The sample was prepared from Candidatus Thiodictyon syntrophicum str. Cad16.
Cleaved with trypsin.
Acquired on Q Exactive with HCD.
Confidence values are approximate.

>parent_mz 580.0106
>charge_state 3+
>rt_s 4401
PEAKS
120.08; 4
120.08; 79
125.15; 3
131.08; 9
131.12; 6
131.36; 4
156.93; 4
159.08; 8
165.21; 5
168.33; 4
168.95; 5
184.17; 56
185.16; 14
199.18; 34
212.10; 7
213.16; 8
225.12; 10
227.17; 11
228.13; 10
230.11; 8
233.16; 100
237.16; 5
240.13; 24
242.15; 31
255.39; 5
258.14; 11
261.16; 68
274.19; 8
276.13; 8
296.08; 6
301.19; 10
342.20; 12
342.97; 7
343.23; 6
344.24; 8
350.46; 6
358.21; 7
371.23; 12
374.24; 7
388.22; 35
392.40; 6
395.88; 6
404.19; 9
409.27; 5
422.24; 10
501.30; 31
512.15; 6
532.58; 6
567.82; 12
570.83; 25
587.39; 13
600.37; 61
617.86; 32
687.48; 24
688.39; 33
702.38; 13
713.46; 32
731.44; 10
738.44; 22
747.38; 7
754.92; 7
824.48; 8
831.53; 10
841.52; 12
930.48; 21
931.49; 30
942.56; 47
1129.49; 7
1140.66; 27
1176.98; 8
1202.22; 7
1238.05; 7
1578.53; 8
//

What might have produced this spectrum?
GTVIINPTTQLVISGPK (confidence 0.99)

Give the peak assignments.
301.19: y3; 388.22: y4; 501.30: y5; 600.37: y6; 713.46: y7; 841.52: y8; 942.56: y9; 1140.66: y11; 570.83: y11^2; 159.08: b2; 258.14: b3; 371.23: b4; 242.15: y5-H2O^2; 824.48: y8-NH3; 240.13: b3-H2O; 131.08: a2; 343.23: a4

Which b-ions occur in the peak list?
b2, b3 and b4.

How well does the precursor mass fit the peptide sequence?
That is an error of +3.6 ppm, since the calculated m/z is 580.0085.